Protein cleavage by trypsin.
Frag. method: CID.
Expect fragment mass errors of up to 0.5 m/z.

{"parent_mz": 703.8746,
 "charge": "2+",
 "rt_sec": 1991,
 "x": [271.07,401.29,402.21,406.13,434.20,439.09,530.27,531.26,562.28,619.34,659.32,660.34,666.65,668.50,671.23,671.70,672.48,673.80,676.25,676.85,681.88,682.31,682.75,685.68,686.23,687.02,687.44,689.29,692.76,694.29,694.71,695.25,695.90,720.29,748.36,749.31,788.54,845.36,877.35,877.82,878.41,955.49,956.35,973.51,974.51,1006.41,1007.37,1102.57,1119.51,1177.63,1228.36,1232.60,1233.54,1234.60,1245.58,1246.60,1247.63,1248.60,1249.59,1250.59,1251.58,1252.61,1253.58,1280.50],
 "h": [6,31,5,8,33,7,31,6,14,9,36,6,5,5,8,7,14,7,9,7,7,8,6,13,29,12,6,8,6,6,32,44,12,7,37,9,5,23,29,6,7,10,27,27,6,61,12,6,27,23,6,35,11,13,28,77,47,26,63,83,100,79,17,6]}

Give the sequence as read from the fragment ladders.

The precursor ion (m/z 703.8746, charge 2+) has a neutral mass of 1405.735 Da.

Series: y; read from: C-terminus; start: water plus a proton (19.018):
y 401.29: +382.27 = a stretch that the mass alone does not identify
y 530.27: +128.98 = E
y 659.32: +129.05 = E
y 845.36: +186.04 = possibly W, or A + D, or E + G, or S + V
y 973.51: +128.15 = Q
From the final y ion to the whole peptide (MH+): 433.23 = E with the terminal +304.21

With a proton (1.007) as the starting point, the b ladder from the N-terminus reads:
b1 434.20: +433.19 = E with the terminal +304.21
b2 562.28: +128.08 = Q
b3 619.34: +57.06 = G
b4 748.36: +129.02 = E
b5 877.35: +128.99 = E
b6 1006.41: +129.06 = E
b7 1119.51: +113.10 = L/I
b8 1232.60: +113.09 = L/I
Last b ion to MH+ minus water: 156.13 = R

Peptide match (tmtpro)-EQGEEELLR; calc. mass 1405.737 Da. The masses do not tell L from I, so that choice is not read from the ladders.

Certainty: 99%
Peaks accounted for: 401.29 = y3 +LLR | 530.27 = y4 +E | 659.32 = y5 +E | 845.36 = y7 +GE | 973.51 = y8 +Q | 434.20 = b1 +(tmtpro)-E | 562.28 = b2 +Q | 619.34 = b3 +G | 748.36 = b4 +E | 877.35 = b5 +E | 1006.41 = b6 +E | 1119.51 = b7 +L | 1232.60 = b8 +L | 271.07 = y2-NH3 | 955.49 = y8-H2O | 956.35 = y8-NH3 | 1102.57 = b7-NH3 | 406.13 = a1 | 720.29 = a4 | 695.25 = parent-H2O++ | 402.21 = y3 iso1 | 531.26 = y4 iso1 | 660.34 = y5 iso1 | 749.31 = b4 iso1 | 974.51 = y8 iso1 | 1007.37 = b6 iso1 | 1233.54 = b8 iso1